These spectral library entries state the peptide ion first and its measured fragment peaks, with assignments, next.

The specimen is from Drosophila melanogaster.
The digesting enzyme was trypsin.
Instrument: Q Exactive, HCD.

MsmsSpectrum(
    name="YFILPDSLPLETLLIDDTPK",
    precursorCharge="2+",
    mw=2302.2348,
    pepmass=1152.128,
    mz_values=[120.081, 129.103, 136.076, 169.133, 183.149, 185.092, 187.108, 199.181, 201.123, 211.144, 213.087, 226.155, 227.175, 229.118, 244.166, 261.159, 277.153, 280.165, 282.110, 283.144, 298.176, 300.119, 311.139, 326.170, 340.186, 345.215, 367.197, 374.245, 379.202, 385.208, 395.192, 413.202, 423.221, 424.165, 424.223, 441.234, 460.241, 479.772, 498.290, 508.276, 526.283, 536.312, 537.309, 554.317, 575.265, 667.405, 688.349, 780.484, 801.429, 818.405, 836.403, 883.970, 895.507, 914.518, 927.447, 1010.547, 1015.561, 1111.584, 1144.590, 1336.726, 1354.750, 1554.834, 1766.954, 1767.945],
    intensity_values=[81, 18, 156, 17, 45, 29, 15, 33, 34, 49, 64, 14, 31, 15, 44, 37, 14, 28, 55, 369, 17, 124, 999, 15, 52, 38, 35, 18, 43, 73, 76, 88, 15, 12, 329, 42, 18, 13, 37, 13, 18, 30, 31, 50, 41, 67, 51, 32, 50, 17, 31, 13, 16, 39, 31, 15, 46, 15, 32, 36, 301, 37, 144, 174],
    label=["F immonium", "y1-H2O", "Y immonium", "", "internal-LP-CO", "internal-PD-CO", "", "internal-IL-CO", "internal-SL", "internal-LP", "internal-PD", "y2-H2O", "internal-IL", "internal-ID", "y2", "internal-FI", "", "internal-SLP-H2O", "internal-PDS-H2O", "a2", "internal-SLP", "internal-PDS", "b2", "internal-LPD", "internal-PLE", "y3", "", "internal-FIL", "", "", "", "internal-LPDS", "", "", "b3", "internal-PLET", "y4", "", "", "", "", "", "b4", "internal-PLETL", "y5", "internal-PLETLL", "y6", "", "y7", "b7-H2O", "b7", "y16^2", "", "y8", "", "", "y9", "", "y10", "y12-H2O", "y12", "y14", "y16", "y16 M+1"]
)
Probability: 0.99

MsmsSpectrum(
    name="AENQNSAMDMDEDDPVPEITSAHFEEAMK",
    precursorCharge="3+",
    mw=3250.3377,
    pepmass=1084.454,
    mz_values=[102.055, 104.053, 116.071, 129.102, 130.086, 132.077, 147.113, 169.134, 173.092, 197.129, 199.108, 201.087, 226.082, 227.102, 243.109, 245.076, 247.075, 278.153, 315.129, 332.157, 340.186, 349.190, 357.151, 360.104, 362.101, 441.236, 443.190, 444.185, 475.130, 478.232, 491.144, 540.204, 557.232, 606.171, 607.275, 609.223, 613.332, 627.238, 632.308, 632.804, 644.263, 681.247, 698.276, 721.198, 736.361, 745.354, 754.343, 829.314, 852.237, 873.381, 883.432, 891.404, 962.445, 1012.477, 1049.478, 1141.515, 1150.519, 1212.555, 1263.603, 1343.600, 1392.648, 1473.674, 1489.699, 1685.821],
    intensity_values=[89, 127, 116, 124, 112, 150, 183, 268, 184, 96, 227, 293, 205, 605, 435, 128, 152, 117, 201, 171, 218, 143, 91, 116, 93, 85, 181, 94, 175, 108, 101, 95, 119, 147, 150, 84, 104, 104, 96, 102, 93, 87, 128, 113, 121, 952, 216, 83, 102, 87, 94, 300, 151, 95, 270, 124, 462, 156, 206, 125, 92, 91, 999, 132],
    label=["E immonium", "M immonium", "", "y1-H2O", "y1-NH3", "", "y1", "internal-PV-CO", "a2", "internal-PV", "internal-PE-CO", "b2", "", "internal-PE", "internal-NQ", "internal-DE", "internal-MD", "y2", "b3", "", "internal-PEI", "y3", "internal-NQN", "internal-DED", "internal-DMD", "internal-PEIT", "b4", "internal-NQNS", "internal-DEDD", "y4", "internal-DMDE", "b5-NH3", "b5", "", "y5", "", "", "b6-NH3", "y11^2", "y11^2 M+1", "b6", "", "b7-NH3", "", "", "y13^2", "y6", "b8-NH3", "", "", "", "y7", "y8", "", "y9", "", "y10", "", "y11", "", "y12", "", "y13", "y15"]
)
Probability: 0.99

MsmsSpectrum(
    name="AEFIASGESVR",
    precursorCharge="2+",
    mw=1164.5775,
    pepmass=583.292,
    mz_values=[101.071, 102.055, 110.071, 112.087, 115.087, 120.081, 129.102, 130.086, 136.076, 143.081, 147.113, 155.081, 158.092, 159.077, 173.092, 173.128, 175.119, 185.092, 185.129, 185.165, 197.165, 199.071, 199.180, 201.087, 201.123, 209.140, 213.159, 215.139, 216.098, 226.082, 227.175, 233.165, 237.136, 244.092, 249.122, 261.159, 272.124, 277.118, 298.140, 303.136, 303.172, 310.176, 332.196, 344.193, 348.155, 361.219, 381.214, 448.132, 496.240, 547.284, 595.283, 609.325, 634.315, 687.341, 688.331, 705.351, 708.370, 808.358, 818.436, 924.465, 928.462, 951.450, 965.505, 1037.553],
    intensity_values=[59, 115, 109, 29, 44, 745, 417, 128, 248, 52, 154, 88, 53, 31, 295, 85, 222, 30, 41, 88, 42, 29, 61, 664, 43, 82, 40, 28, 62, 31, 34, 310, 34, 84, 30, 93, 31, 40, 35, 46, 36, 108, 37, 30, 315, 85, 98, 31, 102, 172, 48, 57, 431, 40, 40, 999, 44, 28, 275, 80, 34, 58, 209, 39],
    label=["", "E immonium", "", "R-NH3 immonium", "", "F immonium", "", "", "", "", "", "", "y1-NH3", "internal-AS", "a2", "", "y1", "", "internal-IA", "", "", "", "", "b2", "", "", "", "", "internal-ASG", "", "", "internal-FI-CO", "", "", "internal-EF-CO", "internal-FI", "", "internal-EF", "", "", "", "", "internal-FIA", "y3-NH3", "b3", "y3", "", "", "", "y5", "", "", "y6", "y7-H2O", "y7-NH3", "y7", "", "", "y8", "", "", "", "y9", ""]
)
Probability: 0.90

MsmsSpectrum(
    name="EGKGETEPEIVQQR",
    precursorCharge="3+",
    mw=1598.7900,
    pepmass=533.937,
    mz_values=[101.071, 102.055, 129.102, 130.050, 158.092, 159.091, 175.119, 177.069, 185.165, 187.072, 199.108, 205.064, 213.087, 216.098, 225.043, 227.102, 239.095, 286.151, 297.155, 299.063, 303.177, 327.144, 340.187, 354.176, 369.716, 391.142, 396.197, 397.182, 408.187, 414.207, 426.245, 426.739, 431.236, 435.246, 465.209, 478.225, 483.219, 501.228, 502.724, 527.329, 530.304, 549.262, 566.256, 567.252, 584.266, 602.277, 643.389, 655.387, 660.297, 678.304, 695.296, 713.309, 731.319, 738.420, 739.372, 754.423, 772.431, 852.462, 864.385, 869.483, 921.402, 931.392, 939.405, 957.415],
    intensity_values=[165, 325, 300, 78, 66, 214, 311, 59, 94, 62, 304, 99, 69, 71, 64, 657, 115, 118, 67, 60, 166, 66, 110, 93, 70, 122, 69, 65, 101, 86, 722, 66, 594, 335, 75, 139, 183, 88, 125, 109, 999, 273, 167, 70, 140, 90, 929, 93, 70, 429, 117, 180, 215, 60, 79, 131, 421, 65, 129, 385, 148, 82, 99, 143],
    label=["Q immonium", "a1", "", "", "y1-NH3", "", "y1", "", "", "b2", "internal-EP-CO", "", "", "", "", "internal-EP", "", "y2-NH3", "b3-H2O", "", "y2", "", "internal-PEI", "b4-H2O", "", "", "", "", "", "y3-NH3", "", "", "y3", "y7^2", "", "", "b5-H2O", "b5", "", "", "y4", "", "", "", "b6-H2O", "b6", "y5", "", "", "", "", "b7-H2O", "b7", "", "", "y6-H2O", "y6", "y7-NH3", "", "y7", "", "", "b9-H2O", "b9"]
)
Probability: 0.99